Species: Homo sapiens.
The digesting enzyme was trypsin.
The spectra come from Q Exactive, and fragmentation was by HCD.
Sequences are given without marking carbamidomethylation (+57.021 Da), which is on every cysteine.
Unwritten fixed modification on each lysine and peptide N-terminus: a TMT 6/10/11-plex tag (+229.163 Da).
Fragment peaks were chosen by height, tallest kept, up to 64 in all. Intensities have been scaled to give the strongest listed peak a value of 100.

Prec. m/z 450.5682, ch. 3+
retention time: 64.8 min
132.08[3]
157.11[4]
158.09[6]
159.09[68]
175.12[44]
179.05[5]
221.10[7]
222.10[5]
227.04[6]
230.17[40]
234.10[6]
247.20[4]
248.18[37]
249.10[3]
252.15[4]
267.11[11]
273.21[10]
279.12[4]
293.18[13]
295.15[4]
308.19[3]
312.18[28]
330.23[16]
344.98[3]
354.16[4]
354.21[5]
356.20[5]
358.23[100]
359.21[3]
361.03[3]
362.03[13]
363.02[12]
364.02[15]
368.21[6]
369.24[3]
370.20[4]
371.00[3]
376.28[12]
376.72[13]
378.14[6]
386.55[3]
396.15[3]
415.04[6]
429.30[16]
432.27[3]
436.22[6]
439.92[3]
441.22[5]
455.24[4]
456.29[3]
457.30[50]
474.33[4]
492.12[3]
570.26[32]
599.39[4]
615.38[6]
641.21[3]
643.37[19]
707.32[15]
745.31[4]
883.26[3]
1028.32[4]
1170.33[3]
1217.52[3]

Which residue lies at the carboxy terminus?
Arginine (R)

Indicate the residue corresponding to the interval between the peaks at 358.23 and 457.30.
The match is valine (V): gap 99.07, residue mass 99.07.

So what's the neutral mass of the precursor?
Multiplying (m/z − 1.00728) by 3 gives a neutral mass of 1348.683 Da.

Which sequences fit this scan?
QVWHEEHR
Confidence in the match: near certain

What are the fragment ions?
- 175.12: y1 +R
- 312.18: y2 +H
- 441.22: y3 +E
- 570.26: y4 +E
- 707.32: y5 +H
- 354.16: y5²⁺
- 358.23: b1 +Q
- 457.30: b2 +V
- 643.37: b3 +W
- 455.24: b5²⁺ +HE
- 157.11: y1-H2O
- 158.09: y1-NH3
- 295.15: y2-NH3
- 330.23: a1
- 429.30: a2
- 615.38: a3
- 249.10: internal HE-H2O
- 267.11: internal HE
- 378.14: internal HEE-H2O
- 396.15: internal HEE
- 159.09: immonium W
- 230.17: cleaved tag

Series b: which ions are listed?
b1, b2, b3 and b5.

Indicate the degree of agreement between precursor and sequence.
By calculation the m/z is 450.5686, which means an error of -0.9 ppm.

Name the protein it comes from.
Moesin (MSN, P26038), residues 173 to 180.

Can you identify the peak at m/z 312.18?
The peak at m/z 312.18 is y2: the last 2 residues (HR), charge 1+.